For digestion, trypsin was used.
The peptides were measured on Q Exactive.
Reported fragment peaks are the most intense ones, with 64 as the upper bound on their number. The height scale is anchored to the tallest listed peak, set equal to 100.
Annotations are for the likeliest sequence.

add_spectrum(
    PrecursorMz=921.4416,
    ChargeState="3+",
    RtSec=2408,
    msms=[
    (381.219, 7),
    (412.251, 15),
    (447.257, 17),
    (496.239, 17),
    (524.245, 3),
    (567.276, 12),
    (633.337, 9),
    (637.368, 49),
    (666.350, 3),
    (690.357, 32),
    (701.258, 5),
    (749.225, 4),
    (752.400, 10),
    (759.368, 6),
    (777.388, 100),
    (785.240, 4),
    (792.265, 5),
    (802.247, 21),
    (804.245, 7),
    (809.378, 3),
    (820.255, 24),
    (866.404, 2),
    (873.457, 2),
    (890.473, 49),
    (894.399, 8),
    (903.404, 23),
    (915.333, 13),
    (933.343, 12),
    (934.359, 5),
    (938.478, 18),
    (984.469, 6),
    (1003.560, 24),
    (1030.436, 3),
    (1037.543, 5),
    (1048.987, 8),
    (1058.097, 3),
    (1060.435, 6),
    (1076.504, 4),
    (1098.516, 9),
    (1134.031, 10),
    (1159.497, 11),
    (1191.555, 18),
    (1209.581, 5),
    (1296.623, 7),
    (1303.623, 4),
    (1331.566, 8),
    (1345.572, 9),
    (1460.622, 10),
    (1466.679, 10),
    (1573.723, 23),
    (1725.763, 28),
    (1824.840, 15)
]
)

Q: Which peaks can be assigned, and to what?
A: 412.251 (y4) | 637.368 (y6 +PQ) | 752.400 (y7 +D) | 938.478 (y8 +W) | 1037.543 (y9 +V) | 1209.581 (y11 +GD) | 1296.623 (y12 +S) | 1573.723 (y15 +GGY) | 984.469 (y19++) | 1048.987 (y20++ +E) | 1098.516 (y21++ +V) | 1134.031 (y22++ +A) | 1191.555 (y23++ +D) | 381.219 (b4) | 496.239 (b5 +D) | 567.276 (b6 +A) | 666.350 (b7 +V) | 1076.504 (b11) | 1303.623 (b14 +IGG) | 1466.679 (b15 +Y) | 1725.763 (b18 +SGD) | 1824.840 (b19 +V) | 777.388 (b8-H2O)

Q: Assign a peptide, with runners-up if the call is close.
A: (pyro)-QAVVDAVESGHIGGYSGDVWDPQPAPK, probability 99%

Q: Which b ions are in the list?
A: b4, b5, b6, b7, b11, b14, b15, b18 and b19.

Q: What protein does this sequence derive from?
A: Formate dehydrogenase, chloroplastic/mitochondrial (FDH1, Q9S7E4), residues 297 to 323; it is shared, with other genes numbering 2.

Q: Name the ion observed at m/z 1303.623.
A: m/z 1303.623 = b14; the first 14 residues (QAVVDAVESGHIGG), charge 1+.